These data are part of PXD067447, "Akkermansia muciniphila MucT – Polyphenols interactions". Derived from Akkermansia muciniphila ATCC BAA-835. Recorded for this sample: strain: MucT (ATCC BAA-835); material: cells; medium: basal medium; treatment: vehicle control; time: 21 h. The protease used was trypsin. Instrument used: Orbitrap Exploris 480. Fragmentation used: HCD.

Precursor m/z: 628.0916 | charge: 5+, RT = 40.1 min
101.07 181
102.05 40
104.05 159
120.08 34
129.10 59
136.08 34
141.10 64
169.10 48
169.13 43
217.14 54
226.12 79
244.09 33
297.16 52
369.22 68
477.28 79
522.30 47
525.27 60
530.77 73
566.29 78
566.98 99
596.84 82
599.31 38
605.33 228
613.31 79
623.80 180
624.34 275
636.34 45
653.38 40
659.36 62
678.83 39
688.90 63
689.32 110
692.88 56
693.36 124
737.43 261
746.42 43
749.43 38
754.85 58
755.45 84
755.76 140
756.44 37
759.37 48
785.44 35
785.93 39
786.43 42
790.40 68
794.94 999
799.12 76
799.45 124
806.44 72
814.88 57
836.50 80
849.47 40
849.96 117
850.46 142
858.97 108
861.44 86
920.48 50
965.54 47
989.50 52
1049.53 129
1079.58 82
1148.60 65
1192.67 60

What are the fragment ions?
101.07 -> imm. Q | 102.05 -> imm. E | 104.05 -> imm. M | 136.08 -> imm. Y | 477.28 -> b4 | 522.30 -> y4 | 530.77 -> y9²⁺ | 566.29 -> y10²⁺ | 613.31 -> b10²⁺ | 623.80 -> y11²⁺ | 659.36 -> y5 | 678.83 -> b11²⁺ | 689.32 -> y12²⁺ | 754.85 -> y13²⁺ | 790.40 -> y6 | 814.88 -> b14²⁺ | 861.44 -> y7 | 989.50 -> y8

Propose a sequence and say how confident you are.
KYGKELDDYLMSGQMMDAAQAMHALYR (very high)
Likely also present: APQPDAIINEVIFSSRK, 3+, precursor 629.01. Ions: 169.10 -> b2 | 297.16 -> b3 | 624.34 -> y5 | 737.43 -> y6 | 806.44 -> b8 | 836.50 -> y7 | 920.48 -> b9 | 965.54 -> y8 | 1049.53 -> b10 | 1079.58 -> y9 | 1148.60 -> b11 | 1192.67 -> y10